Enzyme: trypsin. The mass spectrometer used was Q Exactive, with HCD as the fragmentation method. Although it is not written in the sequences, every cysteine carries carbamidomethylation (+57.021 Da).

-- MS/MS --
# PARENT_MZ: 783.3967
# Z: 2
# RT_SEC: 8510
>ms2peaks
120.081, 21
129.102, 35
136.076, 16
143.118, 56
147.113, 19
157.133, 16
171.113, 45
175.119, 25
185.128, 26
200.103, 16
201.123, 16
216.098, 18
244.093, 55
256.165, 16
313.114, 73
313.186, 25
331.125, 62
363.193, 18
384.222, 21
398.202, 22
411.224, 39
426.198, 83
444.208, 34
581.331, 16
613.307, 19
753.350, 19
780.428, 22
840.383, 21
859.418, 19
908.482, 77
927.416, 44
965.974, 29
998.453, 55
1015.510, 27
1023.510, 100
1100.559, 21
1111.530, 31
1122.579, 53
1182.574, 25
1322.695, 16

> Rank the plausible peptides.
1) ALAQALASSGFADTSR | 99%

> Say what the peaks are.
* 998.453 = y10
* 927.416 = y9
* 1111.530 = y11
* 185.128 = b2
* 1182.574 = y12
* 313.186 = int LAQ
* 175.119 = y1
* 384.222 = b4
* 120.081 = Imm-F
* 840.383 = y8
* 753.350 = y7
* 157.133 = a2
* 256.165 = b3

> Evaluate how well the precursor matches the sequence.
The mass error is -3.6 ppm, as the calculated m/z is 783.3995.